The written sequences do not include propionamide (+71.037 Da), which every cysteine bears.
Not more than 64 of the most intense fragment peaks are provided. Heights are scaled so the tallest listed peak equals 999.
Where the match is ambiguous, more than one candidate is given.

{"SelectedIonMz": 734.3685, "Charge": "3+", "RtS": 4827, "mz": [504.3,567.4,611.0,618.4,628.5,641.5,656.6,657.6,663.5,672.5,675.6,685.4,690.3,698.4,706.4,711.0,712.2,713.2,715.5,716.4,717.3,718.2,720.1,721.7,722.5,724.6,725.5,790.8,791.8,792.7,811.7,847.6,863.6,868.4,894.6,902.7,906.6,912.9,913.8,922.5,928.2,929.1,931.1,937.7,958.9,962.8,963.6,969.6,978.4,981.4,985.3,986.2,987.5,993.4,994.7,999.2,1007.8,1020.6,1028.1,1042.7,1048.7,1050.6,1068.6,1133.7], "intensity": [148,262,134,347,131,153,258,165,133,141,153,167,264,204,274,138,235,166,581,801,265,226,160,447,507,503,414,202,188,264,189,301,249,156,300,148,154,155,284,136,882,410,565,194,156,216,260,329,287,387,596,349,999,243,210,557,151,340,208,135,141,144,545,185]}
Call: NLLSDLSYNISSYLNEVEK
Probability: 99%
Not ruled out: -
Elemental formula: C97H153N23O35 | Theoretical neutral mass: 2200.0899 Da | Mass error: -2.8 ppm | Explained intensity: 27% | Cleavages seen: 10 of 18 | From protein: Uncharacterized protein (CD630_27160, Q183F1) | Location: 507-525 | Species: Clostridioides difficile | Measured neutral mass: 2200.084 Da | Residues whose order the peaks leave open: N1-L2, S4-Y8, Y13-L14, E16-E18
Fragment assignments:
987.5,y17++
931.1,y16++
1068.6,y9
981.4,y8
618.4,y5
1020.6,b9
894.6,y7
792.7,b14++
567.4,b10++
963.6,b17++ or y8-H2O
1028.1,b18++
1133.7,b10
906.6,b8
504.3,y4
611.0,b11++

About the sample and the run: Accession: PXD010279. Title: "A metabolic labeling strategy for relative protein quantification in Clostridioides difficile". The sample derives from Clostridioides difficile 630. Sample conditions: strain: 630Δerm; material: cells; extract: cytosolic protein fraction; medium: brain heart infusion (BHI) complex medium; time: late exponential phase; internal standard: 15N-labelled cells grown on 15N-CDCM. The peptides come from proteins digested with trypsin. Acquired on LTQ Orbitrap Velos with CID. Fragments were measured at unit resolution, so match them within 0.5 m/z.